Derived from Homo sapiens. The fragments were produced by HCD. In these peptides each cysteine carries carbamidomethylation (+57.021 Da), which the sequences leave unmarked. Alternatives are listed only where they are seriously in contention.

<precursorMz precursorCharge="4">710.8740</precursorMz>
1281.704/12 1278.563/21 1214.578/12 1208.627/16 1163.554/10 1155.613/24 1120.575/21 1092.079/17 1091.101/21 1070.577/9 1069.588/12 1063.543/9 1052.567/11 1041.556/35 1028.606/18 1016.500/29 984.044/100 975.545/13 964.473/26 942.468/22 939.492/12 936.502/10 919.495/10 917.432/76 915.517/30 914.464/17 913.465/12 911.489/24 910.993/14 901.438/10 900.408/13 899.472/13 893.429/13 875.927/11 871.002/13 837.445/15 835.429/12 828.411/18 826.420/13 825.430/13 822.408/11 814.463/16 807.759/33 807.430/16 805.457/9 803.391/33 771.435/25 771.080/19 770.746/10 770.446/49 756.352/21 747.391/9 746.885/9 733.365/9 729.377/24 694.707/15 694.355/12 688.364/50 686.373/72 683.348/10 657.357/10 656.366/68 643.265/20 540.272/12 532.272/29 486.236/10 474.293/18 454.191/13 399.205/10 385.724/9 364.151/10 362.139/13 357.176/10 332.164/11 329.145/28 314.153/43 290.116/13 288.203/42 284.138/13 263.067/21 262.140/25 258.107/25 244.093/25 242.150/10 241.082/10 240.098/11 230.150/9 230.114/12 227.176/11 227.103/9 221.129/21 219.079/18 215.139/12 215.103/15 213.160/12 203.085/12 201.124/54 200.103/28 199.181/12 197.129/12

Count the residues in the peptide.
A total of 26 residues.

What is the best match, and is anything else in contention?
LSMAQEVDPEGDRTIGILTKPDLVDK - 0.99

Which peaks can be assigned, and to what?
| m/z | ion |
|---|---|
| 201.124 | b2 |
| 262.140 | y2 |
| 290.116 | internal-SMA |
| 314.153 | b3-H2O |
| 329.145 | internal-AQE |
| 332.164 | b3 |
| 357.176 | internal-QEV |
| 474.293 | y4 |
| 656.366 | y18+++ |
| 686.373 | y6 |
| 694.707 | y19+++ |
| 770.746 | y21+++ |
| 771.080 | y21+++ isotope |
| 814.463 | y7 |
| 871.002 | y16++ |
| 915.517 | y8 |
| 984.044 | y18++ |
| 1028.606 | y9 |
| 1041.556 | y19++ |
| 1091.101 | y20++ |
| 1155.613 | y21++ |

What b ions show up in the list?
b2 and b3.

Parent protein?
Interferon-induced GTP-binding protein Mx1 (MX1, P20591), residues 229 to 254.

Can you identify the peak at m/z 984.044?
The signal at m/z 984.044 is annotated y18++: the last 18 residues (PEGDRTIGILTKPDLVDK), charge 2+.

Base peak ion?
m/z 984.044 is identified as y18++, representing the last 18 residues (PEGDRTIGILTKPDLVDK), charge 2+.